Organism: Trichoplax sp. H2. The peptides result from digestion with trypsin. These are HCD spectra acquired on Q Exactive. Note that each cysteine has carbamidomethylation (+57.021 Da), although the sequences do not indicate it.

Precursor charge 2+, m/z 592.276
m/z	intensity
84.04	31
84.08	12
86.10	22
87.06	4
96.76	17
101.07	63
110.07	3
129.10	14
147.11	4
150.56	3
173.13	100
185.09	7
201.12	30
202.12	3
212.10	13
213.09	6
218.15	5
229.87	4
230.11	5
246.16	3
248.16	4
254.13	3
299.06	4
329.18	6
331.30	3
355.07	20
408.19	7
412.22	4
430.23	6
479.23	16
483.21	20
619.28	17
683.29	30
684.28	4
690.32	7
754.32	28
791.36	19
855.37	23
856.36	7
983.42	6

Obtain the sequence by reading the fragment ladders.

Neutral mass 1182.537 Da (precursor m/z 592.276, 2+).

We read the y series from the C-terminus, starting from water plus a proton (19.018):
y1 147.11: +128.09 = K
y2 248.16: +101.05 = T
y3 408.19: +160.03 = C(+57.02)
y4 479.23: +71.04 = A
y6 683.29: +204.06 = possibly G + M(+15.99) (order not shown)
y7 754.32: +71.03 = A
y8 855.37: +101.05 = T
y9 983.42: +128.05 = Q
MH+ exceeds the last y ion by 200.12, corresponding to possibly L/I + S, or T + V (order not shown)

The b series is read from the N-terminus and starts from a proton (1.007):
b2 201.12: +200.11 = possibly L/I + S, or T + V (order not shown)
b3 329.18: +128.06 = Q
b4 430.23: +101.05 = T

Partial sequence: <gap 200.11>QTA<gap 204.06>ACTK.

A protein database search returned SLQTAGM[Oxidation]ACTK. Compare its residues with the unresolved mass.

200.11: SL, 200.116 by calculation
204.06: GM[Oxidation], 204.057 by calculation
The peptide's calculated mass is 1182.537 Da.

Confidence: 99%
Assigned peaks:
  147.11 y1
  248.16 y2
  408.19 y3
  479.23 y4
  683.29 y6
  754.32 y7
  855.37 y8
  983.42 y9
  201.12 b2
  329.18 b3
  430.23 b4
  129.10 y1-H2O
  619.28 y6-CH4SO
  690.32 y7-CH4SO
  483.21 y9-H2O 2+
  412.22 b4-H2O
  173.13 a2
  202.12 int(QT-CO)
  212.10 int(QT-H2O)
  230.11 int(QT)
  84.04 Q-NH3 immonium
  84.08 K-NH3 immonium
  86.10 L/I immonium
  101.07 Q immonium